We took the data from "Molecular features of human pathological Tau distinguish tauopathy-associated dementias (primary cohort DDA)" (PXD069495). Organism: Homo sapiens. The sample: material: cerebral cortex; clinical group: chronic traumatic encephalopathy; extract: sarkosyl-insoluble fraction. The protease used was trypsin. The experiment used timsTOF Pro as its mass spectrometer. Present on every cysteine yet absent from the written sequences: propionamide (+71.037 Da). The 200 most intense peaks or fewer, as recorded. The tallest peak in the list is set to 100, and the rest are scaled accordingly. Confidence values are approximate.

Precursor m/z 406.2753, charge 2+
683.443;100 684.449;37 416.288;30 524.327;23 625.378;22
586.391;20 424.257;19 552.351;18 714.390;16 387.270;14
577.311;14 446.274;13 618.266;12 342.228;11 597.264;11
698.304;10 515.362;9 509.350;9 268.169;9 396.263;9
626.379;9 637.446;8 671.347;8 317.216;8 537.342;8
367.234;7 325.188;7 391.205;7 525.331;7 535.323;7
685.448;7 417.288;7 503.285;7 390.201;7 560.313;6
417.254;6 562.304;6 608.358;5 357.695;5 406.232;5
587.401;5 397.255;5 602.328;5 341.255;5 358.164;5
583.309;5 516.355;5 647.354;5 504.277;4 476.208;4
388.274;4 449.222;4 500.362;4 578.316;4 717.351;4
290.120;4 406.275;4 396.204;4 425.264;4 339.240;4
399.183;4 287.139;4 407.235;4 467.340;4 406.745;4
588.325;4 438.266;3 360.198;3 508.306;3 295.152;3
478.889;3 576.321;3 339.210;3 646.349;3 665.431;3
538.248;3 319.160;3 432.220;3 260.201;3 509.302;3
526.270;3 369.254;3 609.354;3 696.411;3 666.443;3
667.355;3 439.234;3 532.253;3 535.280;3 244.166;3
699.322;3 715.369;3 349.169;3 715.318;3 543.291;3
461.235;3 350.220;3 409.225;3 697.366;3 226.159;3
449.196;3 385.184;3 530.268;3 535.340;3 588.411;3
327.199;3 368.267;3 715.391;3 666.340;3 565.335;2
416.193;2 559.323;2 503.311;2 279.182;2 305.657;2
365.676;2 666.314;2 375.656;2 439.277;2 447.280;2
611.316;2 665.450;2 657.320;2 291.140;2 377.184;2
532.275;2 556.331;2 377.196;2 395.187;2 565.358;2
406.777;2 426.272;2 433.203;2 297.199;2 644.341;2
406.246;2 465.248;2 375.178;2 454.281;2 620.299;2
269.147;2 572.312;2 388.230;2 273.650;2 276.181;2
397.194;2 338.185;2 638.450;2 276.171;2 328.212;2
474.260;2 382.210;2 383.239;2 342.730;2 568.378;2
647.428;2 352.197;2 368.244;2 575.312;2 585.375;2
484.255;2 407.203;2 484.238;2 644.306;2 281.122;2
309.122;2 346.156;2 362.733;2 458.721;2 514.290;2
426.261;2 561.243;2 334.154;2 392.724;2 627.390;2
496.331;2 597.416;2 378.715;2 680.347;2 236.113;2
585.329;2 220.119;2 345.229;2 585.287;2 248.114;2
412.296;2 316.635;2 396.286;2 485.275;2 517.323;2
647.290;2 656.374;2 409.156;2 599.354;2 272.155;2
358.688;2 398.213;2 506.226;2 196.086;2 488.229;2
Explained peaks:
- 226.16: b2
- 260.20: y2
- 268.17: b6-NH3++
- 279.18: b3-H2O
- 317.22: y3
- 342.23: y7++
- 342.73: y7++ iso1
- 367.23: internal PAVV
- 368.27: a4
- 396.26: b4
- 406.28: p++
- 406.78: p++ iso1
- 416.29: y4
- 417.29: y4 iso1
- 424.26: internal PAVVG
- 425.26: internal PAVVG iso1
- 515.36: y5
- 535.32: b6-NH3
- 537.34: internal PAVVGI
- 552.35: b6
- 586.39: y6
- 647.43: b7-H2O
- 665.43: b7
- 683.44: y7
- 684.45: y7 iso1
- 685.45: y7 iso2
Peptide: KPAVVGIK
Assignment confidence: almost certain, 99%
PTMs: none; Calculated monoisotopic mass: 810.5327 Da; Share of listed intensity explained: 35%; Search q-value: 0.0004; From protein: Voltage-dependent calcium channel subunit alpha-2/delta-1 (CACNA2D1, P54289); Species: Homo sapiens; Neutral mass: 810.536 Da; Termini: one end was not made by the enzyme; Order taken from the database: none